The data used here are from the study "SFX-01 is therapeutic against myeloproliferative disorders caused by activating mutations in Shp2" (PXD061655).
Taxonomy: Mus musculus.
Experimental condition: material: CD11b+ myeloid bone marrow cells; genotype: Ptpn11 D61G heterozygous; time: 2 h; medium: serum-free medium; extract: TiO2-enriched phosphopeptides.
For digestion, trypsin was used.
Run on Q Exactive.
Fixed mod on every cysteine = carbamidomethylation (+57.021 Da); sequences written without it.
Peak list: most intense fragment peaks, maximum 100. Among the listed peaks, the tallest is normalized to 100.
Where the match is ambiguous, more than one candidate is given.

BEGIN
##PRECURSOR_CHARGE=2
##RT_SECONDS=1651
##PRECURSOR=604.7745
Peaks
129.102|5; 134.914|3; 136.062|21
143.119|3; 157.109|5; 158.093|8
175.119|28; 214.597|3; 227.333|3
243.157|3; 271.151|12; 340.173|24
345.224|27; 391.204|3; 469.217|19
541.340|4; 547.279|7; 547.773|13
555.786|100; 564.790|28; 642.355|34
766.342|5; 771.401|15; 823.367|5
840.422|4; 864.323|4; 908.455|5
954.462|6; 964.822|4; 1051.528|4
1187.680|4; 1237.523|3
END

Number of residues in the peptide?
Residues: 10.

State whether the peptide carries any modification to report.
Yes. Mods: phosphorylation on S3.

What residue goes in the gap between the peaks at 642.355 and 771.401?
Gap of 129.046 observed, consistent with residue mass 129.043 for glutamate (E).

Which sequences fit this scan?
RNS[Phospho]EPAEGLR
Estimated probability: 99%
Alternative assignments: none in contention

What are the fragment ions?
157.109 = y(1)-H2O, 158.093 = y(1)-NH3, 175.119 = y(1), 243.157 = a(2), 271.151 = b(2), 340.173 = b(3)-H3PO4, 345.224 = y(3), 469.217 = b(4)-H3PO4, 555.786 = prec-H3PO4++, 642.355 = y(6), 766.342 = b(7)-H3PO4, 771.401 = y(7), 823.367 = b(8)-H3PO4, 840.422 = y(8)-H3PO4, 864.323 = b(7), 954.462 = y(9)-H3PO4

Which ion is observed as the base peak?
Ion prec-H3PO4++ is the peak at m/z 555.786: the whole peptide after loss of phosphoric acid.

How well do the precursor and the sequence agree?
The calculated m/z comes out at 604.7746, for an error of -0.2 ppm.

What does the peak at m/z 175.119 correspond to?
The peak at m/z 175.119 belongs to y(1), i.e. the last residue (R), charge 1+.

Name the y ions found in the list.
y1, y3, y6 and y7.